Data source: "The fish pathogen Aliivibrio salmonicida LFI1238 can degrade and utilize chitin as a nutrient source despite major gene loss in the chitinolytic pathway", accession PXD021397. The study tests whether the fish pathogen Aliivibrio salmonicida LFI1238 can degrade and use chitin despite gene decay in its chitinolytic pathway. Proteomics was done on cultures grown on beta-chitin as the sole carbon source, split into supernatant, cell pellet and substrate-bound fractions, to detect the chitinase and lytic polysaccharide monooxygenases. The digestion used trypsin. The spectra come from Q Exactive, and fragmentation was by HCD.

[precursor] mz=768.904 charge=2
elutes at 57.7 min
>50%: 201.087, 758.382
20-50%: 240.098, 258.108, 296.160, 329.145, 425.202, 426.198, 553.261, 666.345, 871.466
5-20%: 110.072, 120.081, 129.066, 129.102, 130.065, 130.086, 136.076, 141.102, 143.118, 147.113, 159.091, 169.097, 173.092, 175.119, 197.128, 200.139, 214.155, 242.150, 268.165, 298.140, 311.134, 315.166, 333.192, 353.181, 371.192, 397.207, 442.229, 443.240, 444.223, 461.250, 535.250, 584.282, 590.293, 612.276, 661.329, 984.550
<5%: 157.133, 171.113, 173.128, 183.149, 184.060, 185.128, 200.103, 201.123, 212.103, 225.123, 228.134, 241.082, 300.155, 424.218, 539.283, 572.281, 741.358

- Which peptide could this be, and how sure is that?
  (-17.03)-QLAEQLLPAEQWK, probability 99%

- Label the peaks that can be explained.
  147.11: y1 | 333.19: y2 | 461.25: y3 | 590.29: y4 | 661.33: y5 | 758.38: y6 | 871.47: y7 | 984.55: y8 | 225.12: b2 | 296.16: b3 | 425.20: b4 | 553.26: b5 | 666.35: b6 | 129.10: y1-18 | 130.09: y1-17 | 443.24: y3-18 | 444.22: y3-17 | 572.28: y4-18 | 741.36: y6-17 | 535.25: b5-18 | 197.13: a2 | 268.17: a3 | 397.21: a4 | 141.10: int PA-28 | 157.13: int LA-28 | 169.10: int PA | 173.09: int AE-28 | 185.13: int LA | 201.09: int AE | 214.16: int QL-28 | 240.10: int EQ-18 | 242.15: int QL | 258.11: int EQ | 298.14: int PAE | 311.13: int AEQ-18 | 329.15: int AEQ | 353.18: int EQL-18 | 371.19: int EQL | 426.20: int PAEQ | 442.23: int LAEQ | 612.28: int PAEQW | 159.09: Imm-W

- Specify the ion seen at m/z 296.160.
  The ion observed at m/z 296.160 is b3. It represents the first 3 residues (QLA), charge 1+.